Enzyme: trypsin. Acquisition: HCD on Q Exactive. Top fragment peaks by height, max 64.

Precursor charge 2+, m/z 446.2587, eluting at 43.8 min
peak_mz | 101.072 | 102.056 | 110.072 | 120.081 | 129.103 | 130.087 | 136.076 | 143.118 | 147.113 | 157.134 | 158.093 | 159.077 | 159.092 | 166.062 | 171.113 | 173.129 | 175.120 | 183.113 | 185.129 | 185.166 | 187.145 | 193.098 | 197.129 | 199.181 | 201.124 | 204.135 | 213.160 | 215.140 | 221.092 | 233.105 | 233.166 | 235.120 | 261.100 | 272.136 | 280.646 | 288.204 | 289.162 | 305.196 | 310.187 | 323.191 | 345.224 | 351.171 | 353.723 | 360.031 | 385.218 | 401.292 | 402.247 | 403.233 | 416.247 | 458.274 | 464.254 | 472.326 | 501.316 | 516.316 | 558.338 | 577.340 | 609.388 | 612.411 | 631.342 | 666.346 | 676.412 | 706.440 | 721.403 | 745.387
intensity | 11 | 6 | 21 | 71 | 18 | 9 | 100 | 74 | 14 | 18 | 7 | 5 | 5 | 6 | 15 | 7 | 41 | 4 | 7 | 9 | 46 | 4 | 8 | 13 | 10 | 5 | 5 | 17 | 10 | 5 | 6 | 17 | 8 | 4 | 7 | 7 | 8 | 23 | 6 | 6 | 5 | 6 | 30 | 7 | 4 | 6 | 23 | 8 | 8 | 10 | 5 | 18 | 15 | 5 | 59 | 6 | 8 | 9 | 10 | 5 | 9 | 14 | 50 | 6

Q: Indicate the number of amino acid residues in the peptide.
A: Peptide length = 8 residues.

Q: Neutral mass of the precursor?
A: It is 890.503 Da, since (m/z − 1.00728) × 2 gives that value.

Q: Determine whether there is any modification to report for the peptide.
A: No, nothing to report.

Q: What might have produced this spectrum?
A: GIYGVLNR 0.99

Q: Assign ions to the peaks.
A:
immonium Y 136.076
a2 143.118
y1-NH3 158.093
b2 171.113
y1 175.120
int. VL-CO 185.166
int. YG-CO 193.098
int. VL 213.160
int. YG 221.092
y2-NH3 272.136
y2 289.162
y3-NH3 385.218
y3 402.247
y4 501.316
y5 558.338
y6 721.403